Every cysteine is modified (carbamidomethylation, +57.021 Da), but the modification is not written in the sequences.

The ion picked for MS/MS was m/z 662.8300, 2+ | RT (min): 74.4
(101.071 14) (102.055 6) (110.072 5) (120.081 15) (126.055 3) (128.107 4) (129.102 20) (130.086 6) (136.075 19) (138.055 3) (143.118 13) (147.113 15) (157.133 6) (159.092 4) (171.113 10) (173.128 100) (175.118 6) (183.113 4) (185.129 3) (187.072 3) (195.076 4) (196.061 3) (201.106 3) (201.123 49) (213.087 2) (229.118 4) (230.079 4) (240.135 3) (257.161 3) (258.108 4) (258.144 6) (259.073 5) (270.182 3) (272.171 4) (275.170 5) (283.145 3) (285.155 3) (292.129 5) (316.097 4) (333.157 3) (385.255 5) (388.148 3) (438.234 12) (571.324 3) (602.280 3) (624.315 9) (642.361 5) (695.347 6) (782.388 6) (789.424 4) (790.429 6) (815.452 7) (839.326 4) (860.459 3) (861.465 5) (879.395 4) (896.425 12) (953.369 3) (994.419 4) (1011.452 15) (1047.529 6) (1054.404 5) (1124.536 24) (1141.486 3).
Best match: TVLDNSAWYQK
How sure: very high
Formula: C60H89N15O19 | From protein: Tyrosine--tRNA ligase, mitochondrial (YARS2, Q9Y2Z4) | Position in protein: 169-179 | Residues whose order the peaks leave open: T1-V2
Peaks accounted for:
101.071	imm Q
129.102	y(1)-H2O
130.086	y(1)-NH3
136.075	imm Y
147.113	y(1)
159.092	imm W
173.128	a(2)
183.113	b(2)-H2O
201.123	b(2)
229.118	LD internal
230.079	DN internal
257.161	y(2)-H2O
258.144	y(2)-NH3
275.170	y(2)
292.129	YQ internal
388.148	DNSA internal
438.234	y(3)
624.315	y(4)
695.347	y(5)
782.388	y(6)
879.395	y(7)-NH3
896.425	y(7)
994.419	y(8)-NH3
1011.452	y(8)
1124.536	y(9)

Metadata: Organism(s): Homo sapiens. Experimental condition: material: cultured cells; medium: RPMI 1640 with 10% fetal calf serum. The fragments were produced by HCD.